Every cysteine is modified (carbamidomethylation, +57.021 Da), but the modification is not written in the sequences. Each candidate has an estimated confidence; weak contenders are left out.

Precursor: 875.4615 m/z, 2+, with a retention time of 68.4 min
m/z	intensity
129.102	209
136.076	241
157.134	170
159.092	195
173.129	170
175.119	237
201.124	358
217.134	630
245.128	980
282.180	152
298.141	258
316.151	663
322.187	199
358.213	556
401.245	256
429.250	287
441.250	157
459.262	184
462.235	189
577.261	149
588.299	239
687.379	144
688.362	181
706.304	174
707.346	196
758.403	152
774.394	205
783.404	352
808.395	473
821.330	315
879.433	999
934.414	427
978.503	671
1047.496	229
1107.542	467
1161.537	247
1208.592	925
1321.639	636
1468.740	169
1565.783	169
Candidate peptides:
1. ALPFLTEVATQQEFR | 0.99
Modifications: none | Monoisotopic mass: 1748.9097 Da | Precursor error: -0.7 ppm | Share of listed intensity explained: 58% | From protein: Cytochrome b-c1 complex subunit 2, mitochondrial (PSYICH_LOCUS1411, A0A9P0G6Y1) | Organism: Psylliodes chrysocephalus | Neutral mass: 1748.908 Da | Order not shown by the fragments: A1-L2, Q11-E13
Marked peaks:
| m/z | ion |
|---|---|
| 175.12 | y(1) |
| 322.19 | y(2) |
| 707.35 | y(5) |
| 808.40 | y(6) |
| 879.43 | y(7) |
| 978.50 | y(8) |
| 1107.54 | y(9) |
| 1208.59 | y(10) |
| 1468.74 | y(12) |
| 783.40 | y(13)^2+ |
| 282.18 | b(3) |
| 429.25 | b(4) |
| 774.39 | y(13)-H2O^2+ |
| 157.13 | a(2) |
| 217.13 | int PF-CO |
| 245.13 | int PF |
| 358.21 | int LPF |
| 459.26 | int PFLT |

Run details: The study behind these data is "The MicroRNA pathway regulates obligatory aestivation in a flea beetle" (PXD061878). Source species: Psylliodes chrysocephalus. Conditions of this sample: material: whole body, adult females (pool of 4). The digest was prepared with trypsin. MS instrument: Q Exactive | fragmentation: HCD.